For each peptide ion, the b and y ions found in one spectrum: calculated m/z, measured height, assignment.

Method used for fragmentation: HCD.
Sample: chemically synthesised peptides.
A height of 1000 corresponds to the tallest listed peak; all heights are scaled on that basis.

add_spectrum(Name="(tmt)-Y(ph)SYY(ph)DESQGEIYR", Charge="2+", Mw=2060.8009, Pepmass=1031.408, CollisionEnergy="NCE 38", mzs=np.array([1589.62, 1339.52, 1210.39, 1096.49, 1081.35, 981.46, 966.32, 852.42, 765.39, 723.30, 637.33, 580.31, 560.23, 473.20, 451.27, 338.18, 175.12]), intensities=np.array([200, 130, 180, 180, 550, 810, 120, 460, 210, 440, 410, 120, 260, 820, 500, 450, 1000]), ann=["y12", "y10", "b6", "y9", "b5", "y8", "b4", "y7", "y6", "b3", "y5", "y4", "b2", "b1", "y3", "y2", "y1"])

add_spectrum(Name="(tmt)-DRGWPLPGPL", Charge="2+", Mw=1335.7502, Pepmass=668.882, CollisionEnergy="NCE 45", mzs=np.array([1108.61, 992.57, 954.54, 841.45, 744.40, 593.37, 558.32, 554.81, 526.30, 501.30, 477.77, 421.23, 383.23, 345.20, 286.18, 229.15, 132.10]), intensities=np.array([30, 10, 60, 60, 90, 10, 50, 30, 40, 90, 110, 330, 170, 150, 270, 1000, 10]), ann=["b8", "y9", "b6", "b5", "b4", "y6", "b3", "b8^2+", "b7^2+", "b2", "b6^2+", "b5^2+", "y4", "b1", "y3", "y2", "y1"])

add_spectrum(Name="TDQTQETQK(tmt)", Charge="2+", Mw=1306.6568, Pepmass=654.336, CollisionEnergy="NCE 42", mzs=np.array([963.53, 862.48, 734.42, 605.38, 504.33, 446.19, 376.28, 345.14, 217.08]), intensities=np.array([200, 280, 620, 1000, 540, 90, 920, 240, 360]), ann=["y6", "y5", "y4", "y3", "y2", "b4", "y1", "b3", "b2"])

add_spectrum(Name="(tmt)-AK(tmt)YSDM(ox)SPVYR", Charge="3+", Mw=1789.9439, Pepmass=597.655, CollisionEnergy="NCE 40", mzs=np.array([1023.59, 808.92, 768.37, 677.86, 658.47, 629.33, 621.34, 585.82, 534.30, 512.30, 454.78, 437.25, 411.27, 338.18, 329.74, 301.21, 267.66, 175.12]), intensities=np.array([40, 10, 30, 10, 20, 170, 240, 90, 480, 1000, 130, 30, 100, 90, 160, 160, 10, 820]), ann=["b5", "b10^2+", "y6", "b8^2+", "b2", "b7^2+", "y5", "b6^2+", "y4", "b5^2+", "b4^2+", "y3", "b3^2+", "y2", "b2^2+", "b1", "y4^2+", "y1"])

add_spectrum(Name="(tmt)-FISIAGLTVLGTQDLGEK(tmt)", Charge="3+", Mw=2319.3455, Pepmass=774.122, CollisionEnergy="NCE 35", mzs=np.array([1244.78, 1189.66, 1131.70, 1076.58, 1032.63, 1019.56, 931.58, 918.51, 818.50, 790.45, 761.48, 690.44, 675.42, 577.35, 562.34, 505.32, 490.32, 376.28]), intensities=np.array([140, 260, 130, 710, 370, 220, 450, 150, 820, 520, 500, 400, 530, 170, 870, 300, 140, 1000]), ann=["b10", "y9", "b9", "y8", "b8", "y7", "b7", "y6", "b6", "y5", "b5", "b4", "y4", "b3", "y3", "y2", "b2", "y1"])

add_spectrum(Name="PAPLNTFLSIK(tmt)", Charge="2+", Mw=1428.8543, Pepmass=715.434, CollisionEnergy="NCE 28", mzs=np.array([1261.77, 1164.72, 1054.59, 1051.63, 937.59, 854.48, 836.54, 741.39, 689.48, 666.91, 631.39, 594.32, 576.39, 526.32, 493.28, 489.36, 379.23, 376.28, 266.15, 169.10]), intensities=np.array([40, 20, 10, 130, 120, 30, 180, 40, 310, 120, 1000, 40, 330, 20, 60, 120, 70, 250, 30, 70]), ann=["y9", "y8", "b10", "y7", "y6", "b8", "y5", "b7", "y4", "y10^2+", "y9^2+", "b6", "y3", "y7^2+", "b5", "y2", "b4", "y1", "b3", "b2"])